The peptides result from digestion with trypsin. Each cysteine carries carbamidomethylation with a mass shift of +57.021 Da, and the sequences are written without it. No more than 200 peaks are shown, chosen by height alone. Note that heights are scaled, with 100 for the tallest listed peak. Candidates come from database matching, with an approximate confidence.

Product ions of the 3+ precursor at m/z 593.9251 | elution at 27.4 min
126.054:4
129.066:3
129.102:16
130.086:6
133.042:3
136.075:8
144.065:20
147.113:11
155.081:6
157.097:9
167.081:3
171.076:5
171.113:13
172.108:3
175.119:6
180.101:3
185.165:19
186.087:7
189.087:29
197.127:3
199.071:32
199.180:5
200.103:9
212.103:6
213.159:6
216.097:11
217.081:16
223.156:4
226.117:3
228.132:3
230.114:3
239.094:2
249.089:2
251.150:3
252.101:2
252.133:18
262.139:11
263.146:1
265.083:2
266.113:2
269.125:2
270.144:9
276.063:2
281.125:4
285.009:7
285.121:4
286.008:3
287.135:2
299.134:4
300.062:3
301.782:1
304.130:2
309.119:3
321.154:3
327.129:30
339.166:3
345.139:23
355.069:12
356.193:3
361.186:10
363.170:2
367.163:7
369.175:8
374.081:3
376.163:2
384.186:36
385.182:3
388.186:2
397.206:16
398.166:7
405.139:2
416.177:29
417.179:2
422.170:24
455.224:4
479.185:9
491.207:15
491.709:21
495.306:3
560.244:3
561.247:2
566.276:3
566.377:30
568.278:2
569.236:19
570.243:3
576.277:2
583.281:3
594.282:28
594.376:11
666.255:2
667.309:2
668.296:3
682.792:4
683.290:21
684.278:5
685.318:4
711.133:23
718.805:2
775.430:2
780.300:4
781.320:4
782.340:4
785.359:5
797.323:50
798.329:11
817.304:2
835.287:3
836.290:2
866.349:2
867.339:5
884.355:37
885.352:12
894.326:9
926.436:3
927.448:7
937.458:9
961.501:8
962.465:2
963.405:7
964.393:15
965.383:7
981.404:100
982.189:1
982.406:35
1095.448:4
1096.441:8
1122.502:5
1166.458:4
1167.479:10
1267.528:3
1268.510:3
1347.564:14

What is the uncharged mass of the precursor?
From (m/z − 1.00728) × 3 we get 1778.753 Da.

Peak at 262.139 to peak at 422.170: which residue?
The gap amounts to 160.031; the matching residue is cysteine (C) with carbamidomethylation at residue mass 160.031.

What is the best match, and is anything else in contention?
DTQAPTANPSNNFCDK, secure, 99%

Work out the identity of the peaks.
y1-H2O = 129.102, y1-NH3 = 130.086, imm C(cam) = 133.042, y1 = 147.113, internal QA-CO = 172.108, internal AN = 186.087, a2 = 189.087, b2-H2O = 199.071, internal QA = 200.103, internal NP = 212.103, b2 = 217.081, internal TQ = 230.114, internal APT-H2O = 252.133, y2 = 262.139, internal TAN-H2O = 269.125, internal APT = 270.144, internal CD = 276.063, internal NPS-H2O = 281.125, y4++ = 285.121, internal TAN = 287.135, internal NPS = 299.134, b3-H2O = 327.129, b3 = 345.139, internal NNF = 376.163, internal PTAN = 384.186, b4-H2O = 398.166, y3-NH3 = 405.139, b4 = 416.177, b4 M+1 = 417.179, y3 = 422.170, y8++ = 491.207, internal PSNNF = 560.244, internal PSNNF M+1 = 561.247, y4 = 569.236, y4 M+1 = 570.243, y5-NH3 = 666.255, b7-H2O = 667.309, y12++ = 682.792, b7 = 685.318, y6-NH3 = 780.300, y14++ = 782.340, y6 = 797.323, y6 M+1 = 798.329, y7-H2O = 866.349, y7 = 884.355, y7 M+1 = 885.352, y8-H2O = 963.405, y8 = 981.404, y8 M+1 = 982.406, y9 = 1095.448, y11 = 1267.528, y12-NH3 = 1347.564

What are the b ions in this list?
b2, b3, b4 and b7.

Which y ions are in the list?
y1, y2, y3, y4, y6, y7, y8, y9, y11, y12 and y14.